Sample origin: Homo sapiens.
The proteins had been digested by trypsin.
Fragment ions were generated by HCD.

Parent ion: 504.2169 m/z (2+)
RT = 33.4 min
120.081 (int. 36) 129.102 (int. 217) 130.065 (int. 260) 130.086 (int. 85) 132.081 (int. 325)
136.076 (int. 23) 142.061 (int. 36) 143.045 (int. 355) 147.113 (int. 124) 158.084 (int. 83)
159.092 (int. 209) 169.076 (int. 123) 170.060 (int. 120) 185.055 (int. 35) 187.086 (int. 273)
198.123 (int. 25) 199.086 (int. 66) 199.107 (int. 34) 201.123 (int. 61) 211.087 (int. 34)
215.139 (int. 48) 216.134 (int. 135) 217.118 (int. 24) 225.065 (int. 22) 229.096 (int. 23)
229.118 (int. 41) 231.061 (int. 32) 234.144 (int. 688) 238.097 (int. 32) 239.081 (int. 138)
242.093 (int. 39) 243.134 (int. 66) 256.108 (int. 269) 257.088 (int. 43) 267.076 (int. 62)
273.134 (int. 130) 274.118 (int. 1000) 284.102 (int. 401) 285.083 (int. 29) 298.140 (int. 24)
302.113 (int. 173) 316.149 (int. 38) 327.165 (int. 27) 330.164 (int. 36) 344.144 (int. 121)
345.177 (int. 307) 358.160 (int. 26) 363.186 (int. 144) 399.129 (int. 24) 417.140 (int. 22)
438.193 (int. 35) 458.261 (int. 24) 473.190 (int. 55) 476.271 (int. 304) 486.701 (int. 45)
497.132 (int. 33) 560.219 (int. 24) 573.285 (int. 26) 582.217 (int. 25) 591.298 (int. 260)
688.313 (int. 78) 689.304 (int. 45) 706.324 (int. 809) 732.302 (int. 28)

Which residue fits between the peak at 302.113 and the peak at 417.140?
Subtraction gives 115.027, which matches the residue mass of aspartate (D) (115.027).

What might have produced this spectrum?
N[Deamidated]WDDIESK [0.99]

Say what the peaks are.
mz,ion
274.118,a2
706.324,y6
234.144,y2
284.102,b2-H2O
345.177,y3-H2O
476.271,y4
591.298,y5
129.102,y1-H2O
159.092,imm. W
302.113,b2
363.186,y3
216.134,y2-H2O
147.113,y1
344.144,internal DDI
130.086,y1-NH3
688.313,y6-H2O
243.134,internal IE
201.123,internal DI-CO
473.190,internal DDIE
215.139,internal IE-CO
689.304,y6-NH3
229.118,internal DI
330.164,internal IES
438.193,y7-NH3++
231.061,internal DD
285.083,b2-NH3
358.160,internal DIE
573.285,y5-H2O
217.118,y2-NH3
458.261,y4-H2O
399.129,b3-H2O
417.140,b3

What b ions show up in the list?
b2 and b3.

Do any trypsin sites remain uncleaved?
Zero missed sites.